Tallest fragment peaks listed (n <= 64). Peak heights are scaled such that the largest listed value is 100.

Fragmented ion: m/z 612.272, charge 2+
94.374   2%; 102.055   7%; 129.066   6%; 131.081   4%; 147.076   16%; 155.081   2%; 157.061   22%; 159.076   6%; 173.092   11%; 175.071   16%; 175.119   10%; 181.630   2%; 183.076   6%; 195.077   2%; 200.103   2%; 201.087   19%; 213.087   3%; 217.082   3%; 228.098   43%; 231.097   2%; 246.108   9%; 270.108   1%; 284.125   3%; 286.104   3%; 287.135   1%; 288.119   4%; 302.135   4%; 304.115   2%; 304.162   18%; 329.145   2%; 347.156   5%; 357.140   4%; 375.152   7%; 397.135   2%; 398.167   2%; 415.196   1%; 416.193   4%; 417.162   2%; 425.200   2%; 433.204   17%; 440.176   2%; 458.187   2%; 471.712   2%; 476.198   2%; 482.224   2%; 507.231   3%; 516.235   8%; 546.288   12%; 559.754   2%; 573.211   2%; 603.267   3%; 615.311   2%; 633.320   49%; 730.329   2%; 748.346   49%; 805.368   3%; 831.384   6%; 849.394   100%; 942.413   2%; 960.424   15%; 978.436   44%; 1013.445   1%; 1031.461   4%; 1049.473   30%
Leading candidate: SSAETDSIEER (high)
Formula: C47H78N14O24 | Cleavages seen: 9 of 10 | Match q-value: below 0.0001 | Residues the ladder does not order: none
Annotated peaks: 849.394 y7 | 748.346 y6 | 633.320 y5 | 978.436 y8 | 228.098 b3-H2O | 1049.473 y9 | 157.061 b2-H2O | 201.087 AE internal | 304.162 y2 | 433.204 y3 | 147.076 a2 | 175.071 b2 | 960.424 y8-H2O | 546.288 y4 | 173.092 AE-CO internal | 175.119 y1 | 246.108 b3 | 516.235 y9-H2O++ | 375.152 b4 | 102.055 imm(E) | 831.384 y7-H2O | 183.076 AE-H2O internal | 159.076 SA internal | 347.156 a4 | 357.140 b4-H2O | 288.119 SAE internal | 1031.461 y9-H2O | 131.081 SA-CO internal | 302.135 AET internal | 416.193 y7-H2O++ | 603.267 parent-H2O++ | 286.104 TDS-H2O internal | 213.087 ET-H2O internal | 217.082 TD internal | 284.125 AET-H2O internal | 559.754 y10-H2O++ | 476.198 b5 | 458.187 b5-H2O | 231.097 ET internal | 425.200 y7++ | 304.115 TDS internal | 573.211 b6-H2O | 615.311 y5-H2O | 730.329 y6-H2O | 417.162 AETD internal | 415.196 y3-H2O | 270.108 SAE-H2O internal | 287.135 y2-NH3

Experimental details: The origin of the sample is Arabidopsis thaliana. Conditions of this sample: genotype: DCS2 overexpression (YFP tag); treatment: immunoprecipitation bait DCS2 (YFP tag). Proteins were cut into peptides with trypsin. Run on Orbitrap Fusion, fragmented with HCD.